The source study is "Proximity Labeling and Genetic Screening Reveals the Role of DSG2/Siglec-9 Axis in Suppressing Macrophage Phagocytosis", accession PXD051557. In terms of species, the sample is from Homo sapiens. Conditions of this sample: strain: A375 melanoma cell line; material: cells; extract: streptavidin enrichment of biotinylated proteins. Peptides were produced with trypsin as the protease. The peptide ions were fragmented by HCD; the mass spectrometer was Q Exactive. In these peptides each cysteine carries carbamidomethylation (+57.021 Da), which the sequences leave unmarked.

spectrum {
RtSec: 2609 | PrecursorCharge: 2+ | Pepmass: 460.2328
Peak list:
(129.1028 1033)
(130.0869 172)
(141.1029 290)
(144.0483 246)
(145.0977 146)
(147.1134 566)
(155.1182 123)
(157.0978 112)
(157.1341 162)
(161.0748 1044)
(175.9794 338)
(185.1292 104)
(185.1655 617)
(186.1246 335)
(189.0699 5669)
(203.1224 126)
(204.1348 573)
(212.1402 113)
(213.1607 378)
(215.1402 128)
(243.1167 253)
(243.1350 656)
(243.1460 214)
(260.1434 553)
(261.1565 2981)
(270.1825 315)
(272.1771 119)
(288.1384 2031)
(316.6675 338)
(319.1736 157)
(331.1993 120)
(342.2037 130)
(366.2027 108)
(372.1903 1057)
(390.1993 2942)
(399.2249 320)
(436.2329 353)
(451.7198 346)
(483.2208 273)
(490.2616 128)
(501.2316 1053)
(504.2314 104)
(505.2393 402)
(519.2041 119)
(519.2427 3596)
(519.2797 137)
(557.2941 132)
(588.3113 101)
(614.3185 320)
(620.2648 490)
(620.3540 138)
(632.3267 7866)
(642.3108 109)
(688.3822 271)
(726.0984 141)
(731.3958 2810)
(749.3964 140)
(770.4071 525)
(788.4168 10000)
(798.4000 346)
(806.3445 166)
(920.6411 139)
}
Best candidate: MGVLEEGGK (confidence 0.99)
Modified residues: none
Formula: C38H66N10O14S
Theoretical neutral mass: 918.4481 Da
Error: +3.2 ppm
Bond coverage: 8 of 8
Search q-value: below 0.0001
Observed mass: 918.451 Da
Assigned peaks: 129.1028 -> y1-H2O, 130.0869 -> y1-NH3, 147.1134 -> y1, 157.0978 -> internal GV, 161.0748 -> a2, 185.1655 -> internal VL-CO, 186.1246 -> y2-H2O, 189.0699 -> b2, 204.1348 -> y2, 213.1607 -> internal VL, 215.1402 -> internal LE-CO, 243.1350 -> internal LE, 243.1460 -> y3-H2O, 260.1434 -> a3, 261.1565 -> y3, 270.1825 -> internal GVL, 288.1384 -> b3, 316.6675 -> y6++, 342.2037 -> internal VLE, 366.2027 -> y7++, 372.1903 -> y4-H2O, 390.1993 -> y4, 399.2249 -> internal GVLE, 451.7198 -> prec-NH3++, 501.2316 -> y5-H2O, 519.2427 -> y5, 614.3185 -> y6-H2O, 632.3267 -> y6, 731.3958 -> y7, 770.4071 -> y8-H2O, 788.4168 -> y8